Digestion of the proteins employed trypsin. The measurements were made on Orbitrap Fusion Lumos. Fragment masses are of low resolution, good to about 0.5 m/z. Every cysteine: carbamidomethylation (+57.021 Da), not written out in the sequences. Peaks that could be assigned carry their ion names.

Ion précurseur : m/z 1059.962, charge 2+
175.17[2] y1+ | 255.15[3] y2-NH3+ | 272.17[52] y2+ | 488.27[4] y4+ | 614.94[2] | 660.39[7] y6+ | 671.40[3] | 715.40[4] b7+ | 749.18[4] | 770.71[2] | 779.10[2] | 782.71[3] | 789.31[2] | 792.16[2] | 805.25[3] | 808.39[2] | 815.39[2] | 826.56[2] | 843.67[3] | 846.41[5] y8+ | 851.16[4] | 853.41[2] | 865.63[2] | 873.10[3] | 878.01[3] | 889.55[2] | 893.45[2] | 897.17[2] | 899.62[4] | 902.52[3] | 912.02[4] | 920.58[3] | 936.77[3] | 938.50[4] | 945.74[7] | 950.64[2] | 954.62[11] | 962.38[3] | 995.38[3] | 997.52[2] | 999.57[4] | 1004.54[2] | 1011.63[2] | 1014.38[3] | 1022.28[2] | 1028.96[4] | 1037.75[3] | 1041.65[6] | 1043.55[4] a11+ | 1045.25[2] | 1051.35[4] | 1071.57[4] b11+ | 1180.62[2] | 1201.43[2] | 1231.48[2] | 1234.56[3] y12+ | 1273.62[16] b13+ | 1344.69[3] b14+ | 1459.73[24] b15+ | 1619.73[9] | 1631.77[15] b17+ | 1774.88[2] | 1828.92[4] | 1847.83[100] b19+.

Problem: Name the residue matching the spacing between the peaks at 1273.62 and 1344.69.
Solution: The gap equals 71.07 and corresponds to alanine (A), which has a residue mass of 71.04.

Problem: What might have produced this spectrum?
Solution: {"LDRGGSEAVGESDADGDTDPR": "secure, 99%"}

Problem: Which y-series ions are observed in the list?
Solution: y1, y2, y4, y6, y8 and y12.

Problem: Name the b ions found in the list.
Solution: b7, b11, b13, b14, b15, b17 and b19.

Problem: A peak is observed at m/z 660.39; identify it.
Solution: That peak, m/z 660.39, is y6+: the last 6 residues (GDTDPR), charge 1+.

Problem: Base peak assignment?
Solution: The peak at m/z 1847.83 comes from b19+, that is, the first 19 residues (LDRGGSEAVGESDADGDTD), charge 1+.